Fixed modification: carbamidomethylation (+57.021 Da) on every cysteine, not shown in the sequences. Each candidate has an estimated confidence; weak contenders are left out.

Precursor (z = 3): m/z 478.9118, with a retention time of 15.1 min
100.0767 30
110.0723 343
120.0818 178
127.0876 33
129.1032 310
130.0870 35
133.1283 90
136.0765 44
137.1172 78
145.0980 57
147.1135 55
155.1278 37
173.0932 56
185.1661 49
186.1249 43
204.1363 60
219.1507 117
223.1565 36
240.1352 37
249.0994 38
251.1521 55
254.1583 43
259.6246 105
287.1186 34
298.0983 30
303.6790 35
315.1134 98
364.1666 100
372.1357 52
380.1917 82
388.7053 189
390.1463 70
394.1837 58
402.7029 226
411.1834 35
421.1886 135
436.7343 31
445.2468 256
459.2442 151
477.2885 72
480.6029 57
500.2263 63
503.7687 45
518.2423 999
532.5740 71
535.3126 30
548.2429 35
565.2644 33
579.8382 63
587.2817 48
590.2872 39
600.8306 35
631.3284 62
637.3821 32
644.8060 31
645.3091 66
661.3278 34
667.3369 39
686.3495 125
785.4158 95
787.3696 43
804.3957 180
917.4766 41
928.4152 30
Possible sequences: {"KQHICHIPGCGK": "near certain"}
PTMs: only the fixed ones
Error: +8.0 ppm
Matched intensity: 61%
Protein match: Transcription factor Sp3 (SP3, Q02447)
Protein's organism: Homo sapiens
Order not fixed by the main ion series: K1-I4
Fragment ions: y5 (518.24), Imm-H (110.07), y1-H2O (129.10), b6++ (402.70), b6 (804.40), b2-H2O++ (120.08), b7++ (459.24), y4 (421.19), y5++ (259.62), y3 (364.17), internal PGC (315.11), y6 (631.33), y2 (204.14), internal HI (251.15), y1 (147.11), internal PGCG (372.14), y2-H2O (186.12), b6-NH3 (787.37), b4++ (254.16), b7 (917.48), b5 (667.34), b2-NH3 (240.14), internal HI-CO (223.16), y1-NH3 (130.09), internal HIC (411.18), internal HICH (548.24), b11++ (644.81), internal CH (298.10), y8 (928.42)

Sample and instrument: Species: Homo sapiens. Recorded for this sample: extract: whole proteome; method: triplex SILAC (light/medium/heavy), basic reversed-phase fractionation, Q Exactive; silac mix: light DMSO, medium lenalidomide 1 uM, heavy lenalidomide 10 uM; fraction: 22. Protease for the digest: trypsin. The fragments were produced by HCD.